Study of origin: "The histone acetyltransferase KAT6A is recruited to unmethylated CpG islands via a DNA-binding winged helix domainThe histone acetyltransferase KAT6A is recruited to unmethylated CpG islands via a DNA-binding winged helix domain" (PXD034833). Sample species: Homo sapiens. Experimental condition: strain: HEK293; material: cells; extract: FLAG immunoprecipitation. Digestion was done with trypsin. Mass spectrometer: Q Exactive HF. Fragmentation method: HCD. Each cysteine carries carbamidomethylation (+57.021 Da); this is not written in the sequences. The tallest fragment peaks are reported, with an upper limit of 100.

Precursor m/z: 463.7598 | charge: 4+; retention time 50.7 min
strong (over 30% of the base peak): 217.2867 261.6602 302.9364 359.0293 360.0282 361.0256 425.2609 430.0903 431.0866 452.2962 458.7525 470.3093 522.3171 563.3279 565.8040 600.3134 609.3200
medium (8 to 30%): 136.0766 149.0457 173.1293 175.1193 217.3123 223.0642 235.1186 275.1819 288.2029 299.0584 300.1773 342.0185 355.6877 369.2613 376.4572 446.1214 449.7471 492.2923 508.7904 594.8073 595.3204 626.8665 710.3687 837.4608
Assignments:
- 175.1193: y1
- 288.2029: y2
- 425.2609: y3
- 522.3171: y4
- 261.6602: y4²⁺
- 837.4608: y7
- 594.8073: y10²⁺
- 369.2613: b3
- 470.3093: b4
- 458.7525: b8²⁺
- 565.8040: b10²⁺
- 609.3200: b11²⁺
- 452.2962: b4-H2O
- 275.1819: b5-H2O²⁺
- 449.7471: b8-H2O²⁺
- 600.3134: b11-H2O²⁺
- 235.1186: PH internal
Ranked matches:
  RVLTPPHDVDSLPHLR [secure]
Modifications: none | Molecular formula: C82H134N26O23 | Theoretical neutral mass: 1851.0115 Da | Intensity explained: 47% | Bond coverage: 11 of 15 | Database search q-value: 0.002 | Neutral mass: 1851.010 Da | Stretches of unproven order: R1-L3, H7-D8